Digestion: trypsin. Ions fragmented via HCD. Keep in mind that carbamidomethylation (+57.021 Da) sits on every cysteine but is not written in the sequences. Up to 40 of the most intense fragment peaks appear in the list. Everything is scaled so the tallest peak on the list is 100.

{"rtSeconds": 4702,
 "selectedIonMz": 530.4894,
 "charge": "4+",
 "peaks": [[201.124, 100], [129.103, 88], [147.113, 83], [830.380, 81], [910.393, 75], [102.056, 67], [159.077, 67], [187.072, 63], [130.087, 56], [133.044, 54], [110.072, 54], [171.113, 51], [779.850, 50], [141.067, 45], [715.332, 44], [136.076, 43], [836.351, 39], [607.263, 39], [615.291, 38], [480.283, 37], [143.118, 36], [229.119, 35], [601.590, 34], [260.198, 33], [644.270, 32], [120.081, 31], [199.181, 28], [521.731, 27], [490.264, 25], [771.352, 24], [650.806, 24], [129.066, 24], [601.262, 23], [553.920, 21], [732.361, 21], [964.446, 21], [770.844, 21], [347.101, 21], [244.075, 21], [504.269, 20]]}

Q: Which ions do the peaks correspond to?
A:
y1+: 147.113
y2+: 260.198
y4+: 480.283
y6+: 732.361
y10++: 615.291
y11++: 650.806
y12++: 715.332
y13++: 779.850
y14++: 830.380
y14+++: 553.920
y15++: 910.393
y15+++: 607.263
b2+: 171.113
y1-H2O+: 129.103
y1-NH3+: 130.087
y13-H2O++: 770.844
a2+: 143.118
int. GE-CO: 159.077
int. GE: 187.072
int. GEC: 347.101
E immonium: 102.056
H immonium: 110.072
C(cam) immonium: 133.044
Y immonium: 136.076
y13-H2O++ 13C: 771.352

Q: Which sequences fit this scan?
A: LGECTEEAHQMTHDGYLK
Conf.: 99%
Lower-ranked matches: none found

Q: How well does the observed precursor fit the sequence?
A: Computed m/z 530.4859, giving +6.5 ppm error.

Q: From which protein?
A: F-box DNA helicase 1 (FBH1, Q8NFZ0), residues 612 to 629.

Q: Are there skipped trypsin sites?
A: None were missed.